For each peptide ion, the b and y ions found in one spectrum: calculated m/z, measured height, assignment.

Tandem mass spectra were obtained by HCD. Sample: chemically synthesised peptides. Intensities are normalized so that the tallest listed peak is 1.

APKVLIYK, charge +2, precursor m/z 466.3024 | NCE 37
-----
147.113;0.71 [y(1)]
169.097;0.24 [b(2)]
255.176;0.01 [b(5)++]
297.192;0.14 [b(3)]
310.176;1.00 [y(2)]
382.257;0.07 [y(6)++]
396.261;0.20 [b(4)]
423.260;0.32 [y(3)]
430.784;0.50 [y(7)++]
509.345;0.31 [b(5)]
536.344;0.36 [y(4)]
622.429;0.23 [b(6)]
635.413;0.67 [y(5)]
763.508;0.53 [y(6)]
785.492;0.02 [b(7)]
860.560;0.09 [y(7)]
-----

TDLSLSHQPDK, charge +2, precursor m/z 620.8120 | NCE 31
-----
147.113;0.41 [y(1)]
217.082;1.00 [b(2)]
262.140;0.08 [y(2)]
330.166;0.30 [b(3)]
359.193;0.79 [y(3)]
417.198;0.25 [b(4)]
456.233;0.33 [y(8)++]
487.251;0.10 [y(4)]
512.775;0.91 [y(9)++]
570.288;0.26 [y(10)++]
617.314;0.09 [b(6)]
624.310;0.34 [y(5)]
711.342;0.79 [y(6)]
754.373;0.22 [b(7)]
824.426;0.53 [y(7)]
882.432;0.39 [b(8)]
911.458;0.95 [y(8)]
1024.542;0.29 [y(9)]
1094.511;0.11 [b(10)]
-----

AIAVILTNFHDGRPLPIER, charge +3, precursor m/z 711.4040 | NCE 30
-----
175.119;0.14 [y(1)]
185.128;0.73 [b(2)]
256.166;0.72 [b(3)]
355.234;0.41 [b(4)]
468.318;0.11 [b(5)]
469.283;0.14 [y(8)++]
526.796;0.07 [y(9)++]
595.325;0.08 [y(10)++]
668.860;0.07 [y(11)++]
724.435;0.05 [y(6)]
725.881;0.21 [y(12)++]
776.405;0.67 [y(13)++]
832.947;0.89 [y(14)++]
889.489;1.00 [y(15)++]
937.558;0.12 [y(8)]
939.023;0.36 [y(16)++]
974.542;0.75 [y(17)++]
-----

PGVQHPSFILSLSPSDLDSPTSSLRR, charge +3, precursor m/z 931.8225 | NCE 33
-----
155.081;0.19 [b(2)]
175.119;0.14 [y(1)]
254.150;0.21 [b(3)]
309.688;0.01 [y(5)++]
382.208;0.37 [b(4)]
408.738;0.05 [y(7)++]
425.714;0.02 [b(8)++]
452.254;0.72 [y(8)++]
482.256;0.02 [b(9)++]
509.767;0.02 [y(9)++]
519.267;0.56 [b(5)]
531.336;0.01 [y(4)]
538.798;0.02 [b(10)++]
566.309;0.26 [y(10)++]
582.314;0.04 [b(11)++]
616.320;0.02 [b(6)]
618.368;0.02 [y(5)]
623.823;0.02 [y(11)++]
682.372;0.01 [b(13)++]
703.352;0.01 [b(7)]
715.865;0.10 [y(13)++]
759.381;0.06 [y(14)++]
815.923;0.02 [y(15)++]
816.469;0.05 [y(7)]
850.421;0.04 [b(8)]
859.439;0.05 [y(16)++]
903.501;0.25 [y(8)]
915.981;0.07 [y(17)++]
963.505;0.05 [b(9)]
972.523;0.05 [y(18)++]
1018.528;0.01 [y(9)]
1046.058;0.04 [y(19)++]
1076.589;0.03 [b(10)]
1089.574;0.10 [y(20)++]
1131.612;0.09 [y(10)]
1138.100;1.00 [y(21)++]
1163.621;0.03 [b(11)]
1206.630;0.18 [y(22)++]
1270.659;0.05 [y(23)++]
1276.705;0.02 [b(12)]
1348.704;0.01 [y(25)++]
1363.737;0.03 [b(13)]
1430.723;0.03 [y(13)]
1517.755;0.01 [y(14)]
1662.849;0.02 [b(16)]
1890.960;0.02 [b(18)]
-----

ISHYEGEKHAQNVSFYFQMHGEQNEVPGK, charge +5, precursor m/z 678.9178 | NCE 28
-----
147.113;0.13 [y(1)]
201.123;0.06 [b(2)]
204.134;0.11 [y(2)]
301.187;1.00 [y(3)]
338.182;0.10 [b(3)]
400.255;0.07 [y(4)]
427.539;0.03 [b(11)+++]
465.553;0.03 [b(12)+++]
501.246;0.06 [b(4)]
527.587;0.05 [b(14)+++]
547.765;0.02 [y(10)++]
613.285;0.07 [y(11)++]
633.289;0.06 [y(16)+++]
640.805;0.05 [b(11)++]
677.314;0.06 [y(12)++]
697.826;0.23 [b(12)++]
747.360;0.08 [b(13)++]
750.849;0.15 [y(13)++]
790.876;0.10 [b(14)++]
816.378;0.08 [y(21)+++]
832.380;0.15 [y(14)++]
864.410;0.10 [b(15)++]
905.914;0.12 [y(15)++]
949.431;0.12 [y(16)++]
957.464;0.06 [y(9)]
1094.522;0.08 [y(10)]
-----

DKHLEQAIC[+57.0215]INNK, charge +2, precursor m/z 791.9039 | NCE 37
-----
147.113;0.59 [y(1)]
244.129;0.75 [b(2)]
261.156;0.88 [y(2)]
375.199;1.00 [y(3)]
381.188;0.46 [b(3)]
488.283;0.44 [y(4)]
494.272;0.30 [b(4)]
648.313;0.74 [y(5)]
670.343;0.34 [y(11)++]
751.373;0.35 [b(6)]
761.397;0.45 [y(6)]
822.410;0.68 [b(7)]
832.435;0.40 [y(7)]
935.495;0.51 [b(8)]
1089.536;0.45 [y(9)]
1095.525;0.28 [b(9)]
1202.620;0.31 [y(10)]
-----

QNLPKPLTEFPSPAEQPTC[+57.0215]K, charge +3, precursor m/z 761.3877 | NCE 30
-----
147.113;0.16 [y(1)]
243.109;0.16 [b(2)]
307.143;0.07 [y(2)]
356.193;0.14 [b(3)]
408.191;0.06 [y(3)]
465.721;0.87 [y(8)++]
505.244;0.62 [y(4)]
509.237;0.12 [y(9)++]
511.287;0.06 [b(9)++]
557.763;0.39 [y(10)++]
631.298;0.12 [y(11)++]
633.302;0.13 [y(5)]
762.345;0.23 [y(6)]
833.382;0.20 [y(7)]
930.435;1.00 [y(8)]
963.985;0.14 [y(17)++]
1017.467;0.29 [y(9)]
1021.568;0.13 [b(9)]
1068.525;0.11 [b(19)++]
1114.520;0.58 [y(10)]
1168.636;0.18 [b(10)]
-----

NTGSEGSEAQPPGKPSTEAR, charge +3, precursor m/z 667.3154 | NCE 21
-----
188.103;0.24 [y(3)++]
216.098;0.51 [b(2)]
246.156;0.06 [y(2)]
273.119;0.07 [b(3)]
330.669;0.01 [y(6)++]
360.151;0.13 [b(4)]
394.717;0.01 [y(7)++]
471.754;0.03 [y(9)++]
489.194;0.13 [b(5)]
520.280;0.44 [y(10)++]
546.215;0.03 [b(6)]
584.309;0.07 [y(11)++]
619.828;0.18 [y(12)++]
633.247;0.02 [b(7)]
660.331;0.11 [y(6)]
684.349;0.16 [y(13)++]
727.865;0.20 [y(14)++]
756.376;0.81 [y(15)++]
762.290;0.03 [b(8)]
820.897;0.31 [y(16)++]
833.327;0.02 [b(9)]
864.413;0.29 [y(17)++]
892.924;1.00 [y(18)++]
961.386;0.08 [b(10)]
1039.553;0.04 [y(10)]
-----